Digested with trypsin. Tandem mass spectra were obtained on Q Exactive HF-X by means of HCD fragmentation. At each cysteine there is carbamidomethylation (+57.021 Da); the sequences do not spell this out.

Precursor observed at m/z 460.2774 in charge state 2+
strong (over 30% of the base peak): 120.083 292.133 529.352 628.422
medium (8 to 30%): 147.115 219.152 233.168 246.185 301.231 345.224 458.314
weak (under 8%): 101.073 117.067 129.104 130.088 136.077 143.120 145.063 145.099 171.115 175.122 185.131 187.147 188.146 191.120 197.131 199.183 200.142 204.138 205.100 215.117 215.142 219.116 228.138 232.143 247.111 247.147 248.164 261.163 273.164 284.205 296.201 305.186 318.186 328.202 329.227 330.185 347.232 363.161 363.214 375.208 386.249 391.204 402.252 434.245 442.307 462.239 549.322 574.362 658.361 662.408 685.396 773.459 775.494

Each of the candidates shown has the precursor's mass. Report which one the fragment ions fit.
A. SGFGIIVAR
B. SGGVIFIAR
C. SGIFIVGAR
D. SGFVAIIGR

D = SGFVAIIGR.

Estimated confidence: almost certain, 99%
Fragment assignments: 175.12 = y1 +R; 232.14 = y2 +G; 458.31 = y4 +II; 529.35 = y5 +A; 628.42 = y6 +V; 775.49 = y7 +F; 145.06 = b2 +SG; 292.13 = b3 +F; 391.20 = b4 +V; 462.24 = b5 +A; 215.12 = y2-NH3; 328.20 = y3-NH3; 117.07 = a2; 434.25 = a5; 143.12 = int(VA-CO); 171.12 = int(VA); 185.13 = int(AI); 205.10 = int(GF); 219.15 = int(FV-CO); 247.15 = int(FV); 318.19 = int(FVA); 375.21 = int(GFVA); 120.08 = imm. F